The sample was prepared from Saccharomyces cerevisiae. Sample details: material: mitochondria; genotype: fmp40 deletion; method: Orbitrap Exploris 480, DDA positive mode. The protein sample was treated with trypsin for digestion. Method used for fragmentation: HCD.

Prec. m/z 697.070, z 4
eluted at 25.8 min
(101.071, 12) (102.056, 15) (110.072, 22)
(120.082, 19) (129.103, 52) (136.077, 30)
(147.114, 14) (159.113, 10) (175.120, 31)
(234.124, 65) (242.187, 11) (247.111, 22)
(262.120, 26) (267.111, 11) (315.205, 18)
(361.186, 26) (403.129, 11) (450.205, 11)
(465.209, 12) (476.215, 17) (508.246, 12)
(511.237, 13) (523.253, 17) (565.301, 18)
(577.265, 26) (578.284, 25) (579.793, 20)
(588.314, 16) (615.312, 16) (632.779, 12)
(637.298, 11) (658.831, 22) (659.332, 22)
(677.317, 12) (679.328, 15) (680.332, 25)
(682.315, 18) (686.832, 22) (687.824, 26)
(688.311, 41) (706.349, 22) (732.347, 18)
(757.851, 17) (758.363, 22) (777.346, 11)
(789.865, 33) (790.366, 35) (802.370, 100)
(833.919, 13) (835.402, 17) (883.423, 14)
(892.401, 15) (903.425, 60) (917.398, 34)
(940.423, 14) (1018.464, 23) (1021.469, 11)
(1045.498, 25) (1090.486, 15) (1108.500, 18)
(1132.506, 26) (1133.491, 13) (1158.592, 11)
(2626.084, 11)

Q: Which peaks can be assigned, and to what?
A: {"175.120": "y1", "361.186": "y3", "476.215": "y4", "577.265": "y5", "802.370": "y7", "917.398": "y8", "1045.498": "y9", "523.253": "y9^2", "1158.592": "y10", "579.793": "y10^2", "615.312": "y11^2", "658.831": "y12^2", "732.347": "y13^2", "789.865": "y14^2", "940.423": "y17^2", "465.209": "b4", "578.284": "b5", "706.349": "b6", "835.402": "b7", "1021.469": "b9", "511.237": "b9^2", "1108.500": "b10", "450.205": "y8-H2O^2", "1090.486": "b10-H2O", "242.187": "int LK", "267.111": "int HE", "101.071": "imm(Q)", "102.056": "imm(E)", "110.072": "imm(H)", "659.332": "y12^2 iso1", "790.366": "y14^2 iso1"}

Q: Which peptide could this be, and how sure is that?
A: TPHEIQEAN(+0.98)SVDM(+15.99)SALKDPQTDADR 99%

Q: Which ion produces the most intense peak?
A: The peak at m/z 802.370 is assigned to y7, which represents the last 7 residues (PQTDADR), charge 1+.